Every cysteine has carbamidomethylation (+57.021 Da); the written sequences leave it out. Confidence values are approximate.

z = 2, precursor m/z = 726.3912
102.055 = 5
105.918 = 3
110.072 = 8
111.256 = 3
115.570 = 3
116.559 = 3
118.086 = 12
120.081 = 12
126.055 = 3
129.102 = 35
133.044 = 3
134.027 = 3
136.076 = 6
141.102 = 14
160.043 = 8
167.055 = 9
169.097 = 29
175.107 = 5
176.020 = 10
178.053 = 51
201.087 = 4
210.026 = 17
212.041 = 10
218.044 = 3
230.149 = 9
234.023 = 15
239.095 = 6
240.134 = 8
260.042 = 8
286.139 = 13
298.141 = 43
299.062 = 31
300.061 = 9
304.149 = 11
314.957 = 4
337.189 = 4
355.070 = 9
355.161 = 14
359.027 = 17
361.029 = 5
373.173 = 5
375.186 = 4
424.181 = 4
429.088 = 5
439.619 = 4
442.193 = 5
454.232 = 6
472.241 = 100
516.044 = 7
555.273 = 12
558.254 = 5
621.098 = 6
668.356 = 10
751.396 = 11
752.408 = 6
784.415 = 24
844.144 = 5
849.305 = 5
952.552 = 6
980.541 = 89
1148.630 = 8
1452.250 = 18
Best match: TKPAASDLPVPAEGV
ID confidence: secure
Molecular formula: C64H106N16O22 | Mass error: +0.7 ppm | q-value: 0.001 | Residues whose order the peaks leave open: T1-K2, P3-L8, P9-V10
Peaks accounted for: 118.086 y1 +V; 175.107 y2 +G; 304.149 y3 +E; 375.186 y4 +A; 472.241 y5 +P; 668.356 y7 +PV; 230.149 b2 +TK; 784.415 b8; 980.541 b10 +PV; 1148.630 b12 +PA; 286.139 y3-H2O; 454.232 y5-H2O; 240.134 internal-PAA; 298.141 internal-PAE; 355.161 internal-PAEG; 442.193 internal-PAASD; 555.273 internal-PAASDL; 102.055 imm. E

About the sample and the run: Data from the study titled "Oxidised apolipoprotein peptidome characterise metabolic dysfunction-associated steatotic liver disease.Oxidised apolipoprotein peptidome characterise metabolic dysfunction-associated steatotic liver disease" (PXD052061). This sample is of Homo sapiens origin. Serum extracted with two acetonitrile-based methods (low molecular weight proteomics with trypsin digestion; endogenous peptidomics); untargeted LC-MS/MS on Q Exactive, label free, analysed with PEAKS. The sample: material: serum. The samples were not digested with a protease. MS used: Q Exactive.